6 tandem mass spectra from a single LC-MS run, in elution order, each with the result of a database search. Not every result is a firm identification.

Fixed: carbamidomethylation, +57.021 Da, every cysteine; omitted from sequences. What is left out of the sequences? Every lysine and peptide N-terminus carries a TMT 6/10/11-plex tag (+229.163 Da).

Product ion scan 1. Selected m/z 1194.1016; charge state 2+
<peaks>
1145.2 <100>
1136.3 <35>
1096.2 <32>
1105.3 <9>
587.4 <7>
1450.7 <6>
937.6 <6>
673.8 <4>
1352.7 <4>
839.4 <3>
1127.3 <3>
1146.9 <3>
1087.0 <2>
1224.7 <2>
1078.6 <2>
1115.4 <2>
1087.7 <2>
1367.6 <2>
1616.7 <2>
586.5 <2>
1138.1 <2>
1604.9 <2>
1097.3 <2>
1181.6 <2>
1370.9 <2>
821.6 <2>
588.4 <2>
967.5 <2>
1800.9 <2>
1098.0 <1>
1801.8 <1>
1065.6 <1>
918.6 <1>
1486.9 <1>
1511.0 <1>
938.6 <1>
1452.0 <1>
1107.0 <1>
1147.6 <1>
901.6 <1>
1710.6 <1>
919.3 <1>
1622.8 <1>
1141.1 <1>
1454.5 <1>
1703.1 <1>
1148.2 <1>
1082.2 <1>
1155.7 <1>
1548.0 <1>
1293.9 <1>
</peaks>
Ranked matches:
#1 KPGNNEGS[Phospho]GAPS[Phospho]PLSK: fairly confident
Ions assigned:
<peaks>
1145.2 <100> (prec-H3PO4 2+)
1136.3 <35> (?)
1096.2 <32> (?)
1105.3 <9> (?)
587.4 <7> (b1)
1450.7 <6> (b10)
937.6 <6> (y6)
673.8 <4> (?)
1352.7 <4> (b10-H3PO4)
839.4 <3> (y6-H3PO4)
1127.3 <3> (?)
1146.9 <3> (?)
1087.0 <2> (?)
1224.7 <2> (b8-H3PO4)
1078.6 <2> (?)
1115.4 <2> (?)
1087.7 <2> (?)
1367.6 <2> (?)
1616.7 <2> (b12-H3PO4)
586.5 <2> (?)
1138.1 <2> (?)
1604.9 <2> (?)
1097.3 <2> (?)
1181.6 <2> (?)
1370.9 <2> (?)
821.6 <2> (?)
588.4 <2> (b1 iso1)
967.5 <2> (?)
1800.9 <2> (?)
1098.0 <1> (?)
1801.8 <1> (?)
1065.6 <1> (?)
918.6 <1> (?)
1486.9 <1> (?)
1511.0 <1> (?)
938.6 <1> (y6 iso1)
1452.0 <1> (?)
1107.0 <1> (?)
1147.6 <1> (?)
901.6 <1> (?)
1710.6 <1> (?)
919.3 <1> (?)
1622.8 <1> (?)
1141.1 <1> (?)
1454.5 <1> (?)
1703.1 <1> (?)
1148.2 <1> (?)
1082.2 <1> (?)
1155.7 <1> (?)
1548.0 <1> (?)
1293.9 <1> (?)
</peaks>

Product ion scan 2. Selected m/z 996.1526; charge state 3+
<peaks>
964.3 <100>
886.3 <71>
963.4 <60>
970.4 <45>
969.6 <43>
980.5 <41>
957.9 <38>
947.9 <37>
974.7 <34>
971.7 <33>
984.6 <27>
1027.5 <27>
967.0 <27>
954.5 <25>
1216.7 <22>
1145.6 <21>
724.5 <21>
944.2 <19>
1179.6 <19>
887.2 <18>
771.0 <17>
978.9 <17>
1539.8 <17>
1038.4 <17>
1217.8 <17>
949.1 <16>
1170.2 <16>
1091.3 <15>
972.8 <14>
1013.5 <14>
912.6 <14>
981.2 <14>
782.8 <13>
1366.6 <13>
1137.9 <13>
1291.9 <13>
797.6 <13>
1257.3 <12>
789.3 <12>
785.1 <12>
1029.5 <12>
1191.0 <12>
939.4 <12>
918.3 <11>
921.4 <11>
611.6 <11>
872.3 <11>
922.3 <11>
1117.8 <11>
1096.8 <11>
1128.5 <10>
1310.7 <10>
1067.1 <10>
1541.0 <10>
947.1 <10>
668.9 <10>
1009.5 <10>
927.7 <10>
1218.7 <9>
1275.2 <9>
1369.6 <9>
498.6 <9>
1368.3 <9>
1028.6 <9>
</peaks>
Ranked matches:
#1 HMLGEDDYTRPPEPVYS[Phospho]TVNK: tentative
#2 HMLGEDDYTRPPEPVYST[Phospho]VNK: doubtful
#3 HMLGEDDYTRPPEPVY[Phospho]STVNK: doubtful
Ions assigned (best match):
<peaks>
964.3 <100> (?)
886.3 <71> (b13 2+)
963.4 <60> (prec-H3PO4 3+)
970.4 <45> (?)
969.6 <43> (?)
980.5 <41> (y14 2+)
957.9 <38> (?)
947.9 <37> (?)
974.7 <34> (?)
971.7 <33> (y14-H2O 2+)
984.6 <27> (?)
1027.5 <27> (b7)
967.0 <27> (?)
954.5 <25> (?)
1216.7 <22> (y8)
1145.6 <21> (?)
724.5 <21> (b10 2+)
944.2 <19> (?)
1179.6 <19> (?)
887.2 <18> (?)
771.0 <17> (?)
978.9 <17> (?)
1539.8 <17> (y11)
1038.4 <17> (y15 2+)
1217.8 <17> (y8 iso1)
949.1 <16> (?)
1170.2 <16> (?)
1091.3 <15> (?)
972.8 <14> (?)
1013.5 <14> (?)
912.6 <14> (b6)
981.2 <14> (?)
782.8 <13> (?)
1366.6 <13> (?)
1137.9 <13> (?)
1291.9 <13> (?)
797.6 <13> (b5)
1257.3 <12> (b20-H3PO4 2+)
789.3 <12> (?)
785.1 <12> (?)
1029.5 <12> (?)
1191.0 <12> (?)
939.4 <12> (?)
918.3 <11> (?)
921.4 <11> (?)
611.6 <11> (b3)
872.3 <11> (?)
922.3 <11> (?)
1117.8 <11> (?)
1096.8 <11> (?)
1128.5 <10> (?)
1310.7 <10> (y20 2+)
1067.1 <10> (?)
1541.0 <10> (y11 iso1)
947.1 <10> (?)
668.9 <10> (?)
1009.5 <10> (b7-H2O)
927.7 <10> (?)
1218.7 <9> (?)
1275.2 <9> (?)
1369.6 <9> (?)
498.6 <9> (?)
1368.3 <9> (?)
1028.6 <9> (b7 iso1)
</peaks>

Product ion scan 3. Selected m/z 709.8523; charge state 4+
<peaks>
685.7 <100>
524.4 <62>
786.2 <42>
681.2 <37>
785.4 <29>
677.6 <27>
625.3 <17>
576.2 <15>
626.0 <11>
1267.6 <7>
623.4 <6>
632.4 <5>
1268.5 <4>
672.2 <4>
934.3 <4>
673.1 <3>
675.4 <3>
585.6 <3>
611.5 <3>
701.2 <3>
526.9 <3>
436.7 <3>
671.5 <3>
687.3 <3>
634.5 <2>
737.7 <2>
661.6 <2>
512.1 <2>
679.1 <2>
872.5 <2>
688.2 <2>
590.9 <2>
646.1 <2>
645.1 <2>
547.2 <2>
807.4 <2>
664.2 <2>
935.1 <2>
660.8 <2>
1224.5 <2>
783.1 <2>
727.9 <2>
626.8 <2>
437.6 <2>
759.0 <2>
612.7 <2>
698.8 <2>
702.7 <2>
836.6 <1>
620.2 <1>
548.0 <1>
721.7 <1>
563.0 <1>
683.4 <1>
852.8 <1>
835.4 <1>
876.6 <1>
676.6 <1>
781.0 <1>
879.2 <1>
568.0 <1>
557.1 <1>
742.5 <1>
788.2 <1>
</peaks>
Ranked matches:
#1 TSPCQS[Phospho]PTVPEYSAPSLPIRPSR: leaning
#2 TS[Phospho]PCQSPTVPEYSAPSLPIRPSR: doubtful
Ions assigned (best match):
<peaks>
685.7 <100> (prec-H3PO4 4+)
524.4 <62> (y14 3+)
786.2 <42> (?)
681.2 <37> (?)
785.4 <29> (y14 2+ or b5-H2O)
677.6 <27> (?)
625.3 <17> (b9-H2O 2+)
576.2 <15> (?)
626.0 <11> (?)
1267.6 <7> (b9)
623.4 <6> (?)
632.4 <5> (?)
1268.5 <4> (b9 iso1)
672.2 <4> (?)
934.3 <4> (y17 2+)
673.1 <3> (?)
675.4 <3> (b4)
585.6 <3> (?)
611.5 <3> (?)
701.2 <3> (?)
526.9 <3> (?)
436.7 <3> (?)
671.5 <3> (?)
687.3 <3> (?)
634.5 <2> (?)
737.7 <2> (?)
661.6 <2> (?)
512.1 <2> (?)
679.1 <2> (?)
872.5 <2> (?)
688.2 <2> (?)
590.9 <2> (?)
646.1 <2> (?)
645.1 <2> (?)
547.2 <2> (?)
807.4 <2> (?)
664.2 <2> (?)
935.1 <2> (?)
660.8 <2> (?)
1224.5 <2> (?)
783.1 <2> (?)
727.9 <2> (?)
626.8 <2> (?)
437.6 <2> (?)
759.0 <2> (?)
612.7 <2> (?)
698.8 <2> (?)
702.7 <2> (?)
836.6 <1> (?)
620.2 <1> (?)
548.0 <1> (?)
721.7 <1> (?)
563.0 <1> (?)
683.4 <1> (?)
852.8 <1> (?)
835.4 <1> (?)
876.6 <1> (?)
676.6 <1> (?)
781.0 <1> (?)
879.2 <1> (?)
568.0 <1> (?)
557.1 <1> (?)
742.5 <1> (?)
788.2 <1> (?)
</peaks>

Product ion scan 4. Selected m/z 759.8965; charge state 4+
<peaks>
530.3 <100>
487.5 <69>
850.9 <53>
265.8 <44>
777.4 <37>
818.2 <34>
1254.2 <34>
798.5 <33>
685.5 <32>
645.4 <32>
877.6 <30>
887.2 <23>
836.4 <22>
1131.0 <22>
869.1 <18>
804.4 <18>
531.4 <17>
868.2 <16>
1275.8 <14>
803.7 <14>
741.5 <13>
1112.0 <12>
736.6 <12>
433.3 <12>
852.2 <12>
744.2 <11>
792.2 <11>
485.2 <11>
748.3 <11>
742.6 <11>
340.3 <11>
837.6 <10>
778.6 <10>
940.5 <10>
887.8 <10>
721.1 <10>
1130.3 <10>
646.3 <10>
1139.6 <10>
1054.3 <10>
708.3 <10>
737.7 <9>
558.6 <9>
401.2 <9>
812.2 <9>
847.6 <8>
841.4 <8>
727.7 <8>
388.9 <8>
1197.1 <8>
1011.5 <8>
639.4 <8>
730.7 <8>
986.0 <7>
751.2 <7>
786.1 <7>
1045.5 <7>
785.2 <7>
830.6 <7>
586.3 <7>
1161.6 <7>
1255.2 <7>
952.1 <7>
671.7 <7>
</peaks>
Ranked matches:
#1 VLTPTQVMNRPSSIS[Phospho]WDGLDPGK: tentative
#2 VLTPTQVMNRPSS[Phospho]ISWDGLDPGK: doubtful
#3 VLTPTQVMNRPS[Phospho]SISWDGLDPGK: doubtful
Ions assigned (best match):
<peaks>
530.3 <100> (y3)
487.5 <69> (?)
850.9 <53> (?)
265.8 <44> (y3 2+)
777.4 <37> (b12 2+)
818.2 <34> (?)
1254.2 <34> (b20 2+)
798.5 <33> (y6-NH3)
685.5 <32> (b10 2+)
645.4 <32> (y4)
877.6 <30> (b14 2+)
887.2 <23> (?)
836.4 <22> (?)
1131.0 <22> (b18-H2O 2+)
869.1 <18> (?)
804.4 <18> (?)
531.4 <17> (y3 iso1)
868.2 <16> (?)
1275.8 <14> (?)
803.7 <14> (?)
741.5 <13> (b5)
1112.0 <12> (b17 2+)
736.6 <12> (?)
433.3 <12> (y2)
852.2 <12> (?)
744.2 <11> (?)
792.2 <11> (?)
485.2 <11> (?)
748.3 <11> (?)
742.6 <11> (?)
340.3 <11> (?)
837.6 <10> (?)
778.6 <10> (?)
940.5 <10> (?)
887.8 <10> (?)
721.1 <10> (?)
1130.3 <10> (?)
646.3 <10> (y4 iso1)
1139.6 <10> (?)
1054.3 <10> (b16 2+)
708.3 <10> (?)
737.7 <9> (?)
558.6 <9> (?)
401.2 <9> (?)
812.2 <9> (b13-H2O 2+)
847.6 <8> (?)
841.4 <8> (?)
727.7 <8> (?)
388.9 <8> (?)
1197.1 <8> (?)
1011.5 <8> (?)
639.4 <8> (?)
730.7 <8> (?)
986.0 <7> (y16-H3PO4 2+)
751.2 <7> (?)
786.1 <7> (y12 2+)
1045.5 <7> (?)
785.2 <7> (?)
830.6 <7> (?)
586.3 <7> (?)
1161.6 <7> (?)
1255.2 <7> (?)
952.1 <7> (b15-H2O 2+)
671.7 <7> (?)
</peaks>

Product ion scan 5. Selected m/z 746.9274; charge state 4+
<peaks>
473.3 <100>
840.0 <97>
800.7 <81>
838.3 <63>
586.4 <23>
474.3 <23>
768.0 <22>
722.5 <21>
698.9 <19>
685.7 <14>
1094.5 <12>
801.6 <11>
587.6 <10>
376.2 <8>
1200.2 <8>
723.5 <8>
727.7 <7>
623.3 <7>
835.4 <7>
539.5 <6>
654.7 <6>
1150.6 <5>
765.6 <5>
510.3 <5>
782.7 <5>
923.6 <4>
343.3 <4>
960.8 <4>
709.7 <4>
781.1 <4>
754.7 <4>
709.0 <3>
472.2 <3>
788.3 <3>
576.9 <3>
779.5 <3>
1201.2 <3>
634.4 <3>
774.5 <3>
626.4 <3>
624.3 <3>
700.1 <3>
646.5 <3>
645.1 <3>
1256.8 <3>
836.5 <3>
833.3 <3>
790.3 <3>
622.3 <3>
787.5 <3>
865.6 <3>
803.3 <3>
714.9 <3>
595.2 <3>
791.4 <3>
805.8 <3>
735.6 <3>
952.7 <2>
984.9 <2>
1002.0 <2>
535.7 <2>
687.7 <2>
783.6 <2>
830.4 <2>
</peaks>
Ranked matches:
#1 SVS[Phospho]LVKDEPALPPEGELVLPK: leaning
#2 S[Phospho]VSLVKDEPALPPEGELVLPK: doubtful
Ions assigned (best match):
<peaks>
473.3 <100> (y2)
840.0 <97> (?)
800.7 <81> (?)
838.3 <63> (?)
586.4 <23> (y3)
474.3 <23> (y2 iso1)
768.0 <22> (?)
722.5 <21> (prec-H3PO4 4+)
698.9 <19> (b8 2+ or b9-H3PO4 2+)
685.7 <14> (y4)
1094.5 <12> (b16 2+)
801.6 <11> (?)
587.6 <10> (?)
376.2 <8> (y1)
1200.2 <8> (b18 2+)
723.5 <8> (?)
727.7 <7> (?)
623.3 <7> (?)
835.4 <7> (?)
539.5 <6> (?)
654.7 <6> (?)
1150.6 <5> (?)
765.6 <5> (?)
510.3 <5> (?)
782.7 <5> (?)
923.6 <4> (?)
343.3 <4> (?)
960.8 <4> (?)
709.7 <4> (?)
781.1 <4> (?)
754.7 <4> (?)
709.0 <3> (?)
472.2 <3> (?)
788.3 <3> (?)
576.9 <3> (?)
779.5 <3> (?)
1201.2 <3> (?)
634.4 <3> (?)
774.5 <3> (?)
626.4 <3> (?)
624.3 <3> (?)
700.1 <3> (?)
646.5 <3> (?)
645.1 <3> (?)
1256.8 <3> (?)
836.5 <3> (?)
833.3 <3> (?)
790.3 <3> (?)
622.3 <3> (?)
787.5 <3> (?)
865.6 <3> (?)
803.3 <3> (?)
714.9 <3> (?)
595.2 <3> (?)
791.4 <3> (?)
805.8 <3> (?)
735.6 <3> (?)
952.7 <2> (?)
984.9 <2> (?)
1002.0 <2> (?)
535.7 <2> (?)
687.7 <2> (?)
783.6 <2> (?)
830.4 <2> (?)
</peaks>

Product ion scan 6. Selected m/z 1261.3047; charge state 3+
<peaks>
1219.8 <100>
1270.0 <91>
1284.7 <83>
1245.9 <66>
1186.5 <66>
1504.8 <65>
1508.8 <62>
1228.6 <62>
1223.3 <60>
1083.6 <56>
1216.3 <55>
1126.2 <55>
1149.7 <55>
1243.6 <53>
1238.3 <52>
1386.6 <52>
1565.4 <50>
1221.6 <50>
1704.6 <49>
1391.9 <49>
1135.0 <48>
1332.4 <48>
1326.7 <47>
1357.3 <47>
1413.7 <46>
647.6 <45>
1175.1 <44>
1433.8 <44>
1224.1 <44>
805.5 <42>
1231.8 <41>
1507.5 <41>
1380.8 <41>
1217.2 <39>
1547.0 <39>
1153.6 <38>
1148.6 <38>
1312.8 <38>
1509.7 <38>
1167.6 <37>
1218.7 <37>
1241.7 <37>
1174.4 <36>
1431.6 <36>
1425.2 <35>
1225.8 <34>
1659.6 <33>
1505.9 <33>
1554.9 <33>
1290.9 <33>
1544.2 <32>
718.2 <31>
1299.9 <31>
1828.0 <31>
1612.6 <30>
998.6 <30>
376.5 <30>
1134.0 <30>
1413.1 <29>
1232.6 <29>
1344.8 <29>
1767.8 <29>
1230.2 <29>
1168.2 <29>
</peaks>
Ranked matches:
#1 HLSNVSSTGSIDMVDS[Phospho]PQLATLADEVSASLAK: tentative
#2 HLS[Phospho]NVSSTGSIDMVDSPQLATLADEVSASLAK: doubtful
#3 HLSNVSSTGS[Phospho]IDMVDSPQLATLADEVSASLAK: doubtful
#4 HLSNVS[Phospho]STGSIDMVDSPQLATLADEVSASLAK: doubtful
Ions assigned (best match):
<peaks>
1219.8 <100> (y10)
1270.0 <91> (?)
1284.7 <83> (?)
1245.9 <66> (?)
1186.5 <66> (?)
1504.8 <65> (y13)
1508.8 <62> (?)
1228.6 <62> (prec-H3PO4 3+)
1223.3 <60> (?)
1083.6 <56> (?)
1216.3 <55> (?)
1126.2 <55> (b20-H3PO4 2+)
1149.7 <55> (?)
1243.6 <53> (?)
1238.3 <52> (?)
1386.6 <52> (?)
1565.4 <50> (?)
1221.6 <50> (?)
1704.6 <49> (?)
1391.9 <49> (?)
1135.0 <48> (?)
1332.4 <48> (?)
1326.7 <47> (?)
1357.3 <47> (?)
1413.7 <46> (?)
647.6 <45> (y4)
1175.1 <44> (b20 2+)
1433.8 <44> (y12)
1224.1 <44> (?)
805.5 <42> (y6)
1231.8 <41> (?)
1507.5 <41> (?)
1380.8 <41> (?)
1217.2 <39> (?)
1547.0 <39> (?)
1153.6 <38> (?)
1148.6 <38> (y9)
1312.8 <38> (b11)
1509.7 <38> (?)
1167.6 <37> (?)
1218.7 <37> (?)
1241.7 <37> (?)
1174.4 <36> (?)
1431.6 <36> (?)
1425.2 <35> (?)
1225.8 <34> (b21 2+)
1659.6 <33> (?)
1505.9 <33> (y13 iso1)
1554.9 <33> (?)
1290.9 <33> (?)
1544.2 <32> (?)
718.2 <31> (y5)
1299.9 <31> (?)
1828.0 <31> (?)
1612.6 <30> (?)
998.6 <30> (?)
376.5 <30> (y1)
1134.0 <30> (?)
1413.1 <29> (?)
1232.6 <29> (?)
1344.8 <29> (?)
1767.8 <29> (?)
1230.2 <29> (?)
1168.2 <29> (?)
</peaks>

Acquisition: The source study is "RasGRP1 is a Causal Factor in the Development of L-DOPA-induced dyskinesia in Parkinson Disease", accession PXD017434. Sample organism: Mus musculus. Striatum lysed in RIPA, acetone precipitated, reduced/alkylated, trypsin digested, TMT labelled and pooled; phosphopeptides enriched with Fe-NTA; nanoLC on PepMap C18 (240 min gradient), Orbitrap Fusion SPS-MS3. Sample conditions: material: striatum; treatment: L-DOPA; extract: phosphopeptide enrichment (Fe-NTA). The digesting enzyme was trypsin. Acquired on Orbitrap Fusion with CID. Fragment masses are of low resolution, good to about 0.5 m/z.